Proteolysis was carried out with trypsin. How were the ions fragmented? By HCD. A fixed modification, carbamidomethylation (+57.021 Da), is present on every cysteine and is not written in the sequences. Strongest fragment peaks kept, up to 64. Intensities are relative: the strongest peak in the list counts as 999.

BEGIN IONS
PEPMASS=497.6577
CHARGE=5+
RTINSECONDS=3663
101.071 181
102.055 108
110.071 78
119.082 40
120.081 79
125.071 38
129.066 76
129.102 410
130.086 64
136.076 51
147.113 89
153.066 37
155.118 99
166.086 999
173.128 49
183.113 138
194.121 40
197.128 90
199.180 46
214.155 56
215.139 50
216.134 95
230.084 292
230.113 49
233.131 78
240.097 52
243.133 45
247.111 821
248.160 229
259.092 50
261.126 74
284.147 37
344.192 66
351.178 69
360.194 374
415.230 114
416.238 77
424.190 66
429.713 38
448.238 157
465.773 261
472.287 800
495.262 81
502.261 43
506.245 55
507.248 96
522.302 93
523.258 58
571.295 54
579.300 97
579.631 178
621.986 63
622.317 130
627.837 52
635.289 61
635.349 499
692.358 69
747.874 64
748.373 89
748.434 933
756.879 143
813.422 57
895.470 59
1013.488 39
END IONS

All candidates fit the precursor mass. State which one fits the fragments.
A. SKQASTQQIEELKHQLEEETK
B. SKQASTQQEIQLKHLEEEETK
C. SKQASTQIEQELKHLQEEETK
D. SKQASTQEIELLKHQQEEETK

The answer is A, SKQASTQQIEELKHQLEEETK.

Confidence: secure
Peak labels: 147.113 [y1+], 248.160 [y2+], 506.245 [y4+], 635.289 [y5+], 748.373 [y6+], 1013.488 [y8+], 507.248 [y8++], 571.295 [y9++], 627.837 [y10++], 692.358 [y11++], 756.879 [y12++], 813.422 [y13++], 216.134 [b2+], 344.192 [b3+], 415.230 [b4+], 502.261 [b5+], 579.631 [b15+++], 129.102 [y1-H2O+], 130.086 [y1-NH3+], 429.713 [y7-H2O++], 747.874 [y12-H2O++], 101.071 [immonium Q], 102.055 [immonium E], 110.071 [immonium H]